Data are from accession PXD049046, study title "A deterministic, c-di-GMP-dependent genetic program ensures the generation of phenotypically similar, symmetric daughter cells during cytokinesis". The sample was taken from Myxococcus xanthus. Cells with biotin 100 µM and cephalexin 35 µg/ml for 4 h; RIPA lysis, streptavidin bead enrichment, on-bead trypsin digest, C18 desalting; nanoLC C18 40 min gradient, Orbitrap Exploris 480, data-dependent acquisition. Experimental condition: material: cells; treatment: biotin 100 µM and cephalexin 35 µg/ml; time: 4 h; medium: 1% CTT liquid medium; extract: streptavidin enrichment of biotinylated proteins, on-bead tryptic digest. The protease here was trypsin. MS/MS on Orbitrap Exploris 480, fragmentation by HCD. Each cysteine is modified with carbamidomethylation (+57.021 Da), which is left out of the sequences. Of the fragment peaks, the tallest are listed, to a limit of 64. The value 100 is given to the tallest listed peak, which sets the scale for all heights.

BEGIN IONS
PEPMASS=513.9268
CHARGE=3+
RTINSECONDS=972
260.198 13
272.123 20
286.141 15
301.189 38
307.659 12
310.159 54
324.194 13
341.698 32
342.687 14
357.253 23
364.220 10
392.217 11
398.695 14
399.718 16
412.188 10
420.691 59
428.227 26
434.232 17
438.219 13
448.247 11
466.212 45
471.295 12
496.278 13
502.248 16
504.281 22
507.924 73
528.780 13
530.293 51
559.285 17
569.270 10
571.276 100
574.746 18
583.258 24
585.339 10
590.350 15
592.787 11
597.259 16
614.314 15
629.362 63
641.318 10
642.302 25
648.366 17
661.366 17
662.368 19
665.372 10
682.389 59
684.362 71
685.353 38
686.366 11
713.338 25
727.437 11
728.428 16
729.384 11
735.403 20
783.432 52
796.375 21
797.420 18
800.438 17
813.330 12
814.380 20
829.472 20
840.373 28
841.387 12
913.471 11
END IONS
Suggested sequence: EK[Biotin]MKDPNNPLK
Match probability: 0.90
Chemical formula: C66H110N18O20S2; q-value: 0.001; Measured neutral mass: 1538.759 Da; Residues the ladder does not order: E1-K2, M3-K4, L10-K11
Peak assignments: y2 = 260.198, y3 = 357.253, y4 = 471.295, y5 = 585.339, y6 = 682.389, y6^2+ = 341.698, y7 = 797.420, y9^2+ = 528.780, y6-17 = 665.372, b2-18 = 466.212, b3-18 = 597.259, b5-18 = 840.373, b5-18^2+ = 420.691, b8-18^2+ = 583.258, prec-18^3+ = 507.924, internal-K[Biotin]MK = 614.314